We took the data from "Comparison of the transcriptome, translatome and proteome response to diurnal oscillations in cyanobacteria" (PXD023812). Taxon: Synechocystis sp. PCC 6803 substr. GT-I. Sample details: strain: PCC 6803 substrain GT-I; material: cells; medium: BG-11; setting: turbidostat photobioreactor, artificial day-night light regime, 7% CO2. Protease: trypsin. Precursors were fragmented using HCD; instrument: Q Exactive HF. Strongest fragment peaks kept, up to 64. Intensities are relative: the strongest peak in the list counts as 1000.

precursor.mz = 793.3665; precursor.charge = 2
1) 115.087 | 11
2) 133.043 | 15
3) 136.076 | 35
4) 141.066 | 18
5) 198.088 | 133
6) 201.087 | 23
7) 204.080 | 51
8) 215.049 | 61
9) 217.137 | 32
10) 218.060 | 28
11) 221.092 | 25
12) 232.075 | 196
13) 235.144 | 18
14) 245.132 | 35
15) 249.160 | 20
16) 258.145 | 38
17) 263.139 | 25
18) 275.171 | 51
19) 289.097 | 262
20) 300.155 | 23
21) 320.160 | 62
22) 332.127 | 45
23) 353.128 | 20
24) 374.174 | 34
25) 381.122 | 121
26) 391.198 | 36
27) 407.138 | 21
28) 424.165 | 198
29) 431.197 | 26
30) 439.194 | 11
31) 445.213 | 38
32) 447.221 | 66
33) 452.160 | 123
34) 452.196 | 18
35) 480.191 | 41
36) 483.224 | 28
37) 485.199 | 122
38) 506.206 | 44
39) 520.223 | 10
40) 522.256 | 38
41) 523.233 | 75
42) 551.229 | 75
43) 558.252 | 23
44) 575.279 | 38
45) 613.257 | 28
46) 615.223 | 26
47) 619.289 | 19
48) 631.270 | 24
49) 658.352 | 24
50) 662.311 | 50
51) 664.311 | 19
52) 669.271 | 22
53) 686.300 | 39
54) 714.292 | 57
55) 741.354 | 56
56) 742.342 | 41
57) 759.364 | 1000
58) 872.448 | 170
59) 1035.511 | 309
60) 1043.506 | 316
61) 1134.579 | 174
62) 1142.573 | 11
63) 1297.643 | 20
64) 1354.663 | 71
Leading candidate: AC(cam)GYVYIPSQGDQK - 0.99
Modifications: carbamidomethylation on C2
Chemical formula: C69H104N18O23S
Share of listed intensity explained: 76%
Bond coverage: 10 of 13
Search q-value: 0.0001
Protein: Rubredoxin (rub, P73068)
Location: 22-35
Taxon: Synechocystis sp.
Order not shown by the fragments: A1-C2, G11-D12, Q13-K14
Ions assigned:
1) 115.087 | 11 ?
2) 133.043 | 15 immonium C(cam)
3) 136.076 | 35 immonium Y
4) 141.066 | 18 ?
5) 198.088 | 133 ?
6) 201.087 | 23 ?
7) 204.080 | 51 a2
8) 215.049 | 61 ?
9) 217.137 | 32 ?
10) 218.060 | 28 int(C(cam)G)
11) 221.092 | 25 int(GY)
12) 232.075 | 196 b2
13) 235.144 | 18 int(YV-28)
14) 245.132 | 35 ?
15) 249.160 | 20 ?
16) 258.145 | 38 y2-17
17) 263.139 | 25 int(YV)
18) 275.171 | 51 y2
19) 289.097 | 262 b3
20) 300.155 | 23 ?
21) 320.160 | 62 int(GYV)
22) 332.127 | 45 ?
23) 353.128 | 20 ?
24) 374.174 | 34 ?
25) 381.122 | 121 int(C(cam)GY)
26) 391.198 | 36 ?
27) 407.138 | 21 ?
28) 424.165 | 198 a4
29) 431.197 | 26 ?
30) 439.194 | 11 ?
31) 445.213 | 38 ?
32) 447.221 | 66 y4
33) 452.160 | 123 b4
34) 452.196 | 18 ?
35) 480.191 | 41 int(C(cam)GYV)
36) 483.224 | 28 int(GYVY)
37) 485.199 | 122 int(PSQGD)
38) 506.206 | 44 ?
39) 520.223 | 10 ?
40) 522.256 | 38 ?
41) 523.233 | 75 a5
42) 551.229 | 75 b5
43) 558.252 | 23 y5-17
44) 575.279 | 38 y5
45) 613.257 | 28 int(PSQGDQ)
46) 615.223 | 26 ?
47) 619.289 | 19 ?
48) 631.270 | 24 ?
49) 658.352 | 24 ?
50) 662.311 | 50 y6
51) 664.311 | 19 ?
52) 669.271 | 22 ?
53) 686.300 | 39 a6
54) 714.292 | 57 b6
55) 741.354 | 56 y7-18
56) 742.342 | 41 y7-17
57) 759.364 | 1000 y7
58) 872.448 | 170 y8
59) 1035.511 | 309 y9
60) 1043.506 | 316 ?
61) 1134.579 | 174 y10
62) 1142.573 | 11 ?
63) 1297.643 | 20 y11
64) 1354.663 | 71 y12
Probably mixed in: IMEAVPANQLC(cam)GQR (2+, m/z 793.89): b2 245.132, b3 374.174, b4 445.213, y9 1043.506, y10 1142.573